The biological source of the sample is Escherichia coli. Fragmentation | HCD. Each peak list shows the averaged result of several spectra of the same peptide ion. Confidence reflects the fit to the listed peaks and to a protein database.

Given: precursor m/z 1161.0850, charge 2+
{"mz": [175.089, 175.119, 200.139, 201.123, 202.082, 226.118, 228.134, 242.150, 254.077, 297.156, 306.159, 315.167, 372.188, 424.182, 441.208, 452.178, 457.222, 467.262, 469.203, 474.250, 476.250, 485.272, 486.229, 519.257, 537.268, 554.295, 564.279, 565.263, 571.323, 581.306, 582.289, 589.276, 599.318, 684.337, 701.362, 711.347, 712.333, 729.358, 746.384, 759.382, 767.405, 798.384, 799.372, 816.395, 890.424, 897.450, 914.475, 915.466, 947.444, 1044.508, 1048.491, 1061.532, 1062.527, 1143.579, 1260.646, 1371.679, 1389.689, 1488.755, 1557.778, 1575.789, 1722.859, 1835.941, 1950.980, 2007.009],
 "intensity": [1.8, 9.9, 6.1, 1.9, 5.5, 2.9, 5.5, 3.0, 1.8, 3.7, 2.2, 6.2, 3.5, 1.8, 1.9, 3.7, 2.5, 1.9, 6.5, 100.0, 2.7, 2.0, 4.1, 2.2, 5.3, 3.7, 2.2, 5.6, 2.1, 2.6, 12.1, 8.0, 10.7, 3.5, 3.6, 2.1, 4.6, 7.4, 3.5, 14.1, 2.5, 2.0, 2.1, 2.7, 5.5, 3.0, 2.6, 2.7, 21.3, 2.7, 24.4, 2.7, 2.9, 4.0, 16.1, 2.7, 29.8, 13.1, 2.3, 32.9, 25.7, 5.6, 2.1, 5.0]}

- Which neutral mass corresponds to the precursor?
  Taking the proton mass 1.00728 off the m/z and then multiplying by 2 gives 2320.155 Da.

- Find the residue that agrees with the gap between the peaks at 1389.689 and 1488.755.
  The gap equals 99.066 and corresponds to valine (V), which has a residue mass of 99.068.

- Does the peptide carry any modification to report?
  No.

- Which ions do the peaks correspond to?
  175.119 (y1); 306.159 (y2); 474.250 (y4); 589.276 (y5); 759.382 (y7); 890.424 (y8); 947.444 (y9); 1048.491 (y10); 1260.646 (y12); 1389.689 (y13); 1488.755 (y14); 1575.789 (y15); 1722.859 (y16); 1835.941 (y17); 2007.009 (y19); 202.082 (b2); 315.167 (b3); 372.188 (b4); 486.229 (b5); 599.318 (b6); 746.384 (b7); 1061.532 (b10); 457.222 (y4-17); 1371.679 (y13-18); 1557.778 (y15-18); 297.156 (b3-18); 469.203 (b5-17); 582.289 (b6-17); 729.358 (b7-17); 816.395 (b8-17); 914.475 (b9-18); 915.466 (b9-17); 1044.508 (b10-17); 1143.579 (b11-17); 571.323 (a6); 200.139 (int NL-28); 201.123 (int SL); 228.134 (int NL); 1062.527 (b10 M+1)

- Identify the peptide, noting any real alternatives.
  NSLGNLFSVEVLTGMGIDPAMR
Match confidence: 0.99